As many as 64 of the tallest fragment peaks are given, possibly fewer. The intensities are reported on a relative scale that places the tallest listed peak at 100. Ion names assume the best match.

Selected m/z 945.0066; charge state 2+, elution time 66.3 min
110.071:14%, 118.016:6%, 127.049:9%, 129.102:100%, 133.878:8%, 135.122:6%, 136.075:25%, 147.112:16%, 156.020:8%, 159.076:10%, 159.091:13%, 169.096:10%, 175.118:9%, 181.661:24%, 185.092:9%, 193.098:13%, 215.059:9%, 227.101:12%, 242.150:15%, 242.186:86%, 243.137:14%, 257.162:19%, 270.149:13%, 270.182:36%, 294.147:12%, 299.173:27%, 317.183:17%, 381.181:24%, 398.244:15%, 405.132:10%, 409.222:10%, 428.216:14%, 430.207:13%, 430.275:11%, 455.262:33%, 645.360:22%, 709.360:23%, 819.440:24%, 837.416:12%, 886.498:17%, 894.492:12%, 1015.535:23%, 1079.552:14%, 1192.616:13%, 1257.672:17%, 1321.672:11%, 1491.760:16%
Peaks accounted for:
147.112: y1
294.147: y2
381.181: y3
709.360: y6
837.416: y7
1079.552: y9
1192.616: y10
1321.672: y11
1491.760: y13
270.182: b2
398.244: b3
455.262: b4
317.183: y3-CH4SO
645.360: y6-CH4SO
886.498: y8-CH4SO
1257.672: y11-CH4SO
129.102: a1
242.186: a2
242.150: internal LQ
299.173: internal LQG
428.216: internal QGLE
Matches:
#1 (cam)-VLQGLEIELQSQLSM(ox)K (medium)
Observed mass: 1887.999 Da

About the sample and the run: organism=Mus musculus. The sample: material: keratinocytes; genotype: Cre-inducible TurboID-MAP3K1 transgenic. Digestion of the proteins employed trypsin. Precursors were fragmented using HCD; instrument: Orbitrap Eclipse.